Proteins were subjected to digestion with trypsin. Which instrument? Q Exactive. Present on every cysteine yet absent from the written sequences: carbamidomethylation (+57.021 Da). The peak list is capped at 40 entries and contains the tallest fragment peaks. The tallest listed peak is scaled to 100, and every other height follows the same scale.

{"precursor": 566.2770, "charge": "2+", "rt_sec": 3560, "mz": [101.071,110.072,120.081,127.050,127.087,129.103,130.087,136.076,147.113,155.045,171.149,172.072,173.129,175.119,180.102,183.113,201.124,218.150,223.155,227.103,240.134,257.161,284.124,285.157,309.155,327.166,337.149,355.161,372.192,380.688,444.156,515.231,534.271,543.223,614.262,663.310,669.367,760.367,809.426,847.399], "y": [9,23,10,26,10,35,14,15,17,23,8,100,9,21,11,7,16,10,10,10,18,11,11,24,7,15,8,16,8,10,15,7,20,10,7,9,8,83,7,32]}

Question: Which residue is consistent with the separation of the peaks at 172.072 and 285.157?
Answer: They sit 113.085 apart, and that matches leucine or isoleucine (L/I) (residue mass 113.084).

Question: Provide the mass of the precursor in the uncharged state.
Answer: With 1.00728 as the proton mass, (m/z − 1.00728) × 2 = 1130.539 Da.

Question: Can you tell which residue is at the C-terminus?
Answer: K = lysine.

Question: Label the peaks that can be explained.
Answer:
m/z 147.113: y1
m/z 218.150: y2
m/z 534.271: y5
m/z 663.310: y6
m/z 760.367: y7
m/z 380.688: y7^2
m/z 847.399: y8
m/z 172.072: b2
m/z 285.157: b3
m/z 372.192: b4
m/z 129.103: y1-H2O
m/z 130.087: y1-NH3
m/z 201.124: y2-NH3
m/z 155.045: b2-NH3
m/z 355.161: b4-NH3
m/z 257.161: a3
m/z 227.103: internal-PE
m/z 284.124: internal-PEG
m/z 444.156: internal-PEGC
m/z 543.223: internal-PEGCV
m/z 614.262: internal-PEGCVA

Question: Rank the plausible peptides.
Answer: GNLSPEGCVAK [0.99]

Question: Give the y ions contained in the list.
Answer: y1, y2, y5, y6, y7 and y8.